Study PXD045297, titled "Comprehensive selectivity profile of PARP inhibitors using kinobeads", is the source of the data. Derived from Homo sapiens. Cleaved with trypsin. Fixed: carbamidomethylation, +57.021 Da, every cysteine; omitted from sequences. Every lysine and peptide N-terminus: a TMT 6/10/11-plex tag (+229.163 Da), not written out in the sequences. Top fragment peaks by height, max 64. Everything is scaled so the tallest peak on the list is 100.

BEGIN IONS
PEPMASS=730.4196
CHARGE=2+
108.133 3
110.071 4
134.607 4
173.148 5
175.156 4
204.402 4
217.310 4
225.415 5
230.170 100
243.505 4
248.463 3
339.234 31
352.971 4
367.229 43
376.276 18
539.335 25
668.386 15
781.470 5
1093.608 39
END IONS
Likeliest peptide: HPNTIEYK, probability 99%
PTMs: only the fixed ones
Formula: C61[13C]8H108N14[15N]2O18
Theoretical neutral mass: 1458.8237 Da
Precursor error: +0.7 ppm
Cleavages seen: 5 of 7
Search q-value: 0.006
Species: Homo sapiens
Observed mass: 1458.825 Da
Residues the ladder does not order: P2-T4
Marked peaks: imm H = 110.071 | whole tag = 230.170 | a1 = 339.234 | b1 = 367.229 | y1 = 376.276 | y2 = 539.335 | y3 = 668.386 | y4 = 781.470 | y7 = 1093.608